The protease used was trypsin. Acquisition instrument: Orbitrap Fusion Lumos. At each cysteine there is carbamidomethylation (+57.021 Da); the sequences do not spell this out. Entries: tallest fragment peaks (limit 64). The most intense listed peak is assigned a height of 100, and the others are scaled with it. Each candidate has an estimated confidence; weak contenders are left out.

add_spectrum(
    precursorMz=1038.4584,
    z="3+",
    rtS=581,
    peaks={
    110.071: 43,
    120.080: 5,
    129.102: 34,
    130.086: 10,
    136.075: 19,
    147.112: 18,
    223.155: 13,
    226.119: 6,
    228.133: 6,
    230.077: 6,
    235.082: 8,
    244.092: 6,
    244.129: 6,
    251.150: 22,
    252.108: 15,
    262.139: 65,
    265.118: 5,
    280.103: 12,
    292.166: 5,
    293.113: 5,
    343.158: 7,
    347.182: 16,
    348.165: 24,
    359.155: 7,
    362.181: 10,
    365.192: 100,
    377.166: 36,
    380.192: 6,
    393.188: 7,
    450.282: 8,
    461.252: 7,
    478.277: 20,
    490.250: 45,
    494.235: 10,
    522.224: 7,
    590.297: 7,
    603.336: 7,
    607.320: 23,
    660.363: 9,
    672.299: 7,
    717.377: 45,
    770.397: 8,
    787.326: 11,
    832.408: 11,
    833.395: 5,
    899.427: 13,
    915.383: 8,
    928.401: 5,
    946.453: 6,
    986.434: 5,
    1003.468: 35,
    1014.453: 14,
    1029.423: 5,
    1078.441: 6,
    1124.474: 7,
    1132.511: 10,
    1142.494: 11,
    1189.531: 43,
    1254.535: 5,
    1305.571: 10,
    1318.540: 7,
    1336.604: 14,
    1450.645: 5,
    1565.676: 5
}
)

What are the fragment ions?
immonium H (110.071), immonium F (120.080), y(1)-H2O (129.102), y(1)-NH3 (130.086), immonium Y (136.075), y(1) (147.112), internal HL-CO (223.155), b(2) (228.133), internal DN (230.077), internal DQ (244.092), y(2)-H2O (244.129), internal HL (251.150), internal NH (252.108), y(2) (262.139), internal EY-CO (265.118), internal YK (292.166), internal EY (293.113), b(3)-H2O (347.182), b(3)-NH3 (348.165), y(3)-H2O (359.155), internal HLE-H2O (362.181), b(3) (365.192), y(3) (377.166), internal HLE (380.192), a(4) (450.282), b(4)-NH3 (461.252), b(4) (478.277), y(4) (490.250), internal NHLE (494.235), b(5)-NH3 (590.297), y(5) (603.336), b(5) (607.320), y(6) (660.363), y(7) (717.377), y(8) (832.408), b(7) (899.427), y(9) (946.453), y(18)²⁺ (986.434), y(10) (1003.468), b(8) (1014.453), y(11) (1132.511), y(12) (1189.531), b(10) (1305.571), y(23)²⁺ (1318.540), y(13) (1336.604), y(14) (1450.645), y(15) (1565.676)

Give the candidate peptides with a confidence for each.
INHLEYEDQYKDDNFGEGNDGGILDDK (very high)

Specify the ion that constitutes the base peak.
mz=365.192; ion=b(3); description=the first 3 residues (INH), charge 1+

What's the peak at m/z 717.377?
m/z 717.377 represents y(7), namely the last 7 residues (GGILDDK), charge 1+.

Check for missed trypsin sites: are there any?
The peptide has 1, after K11.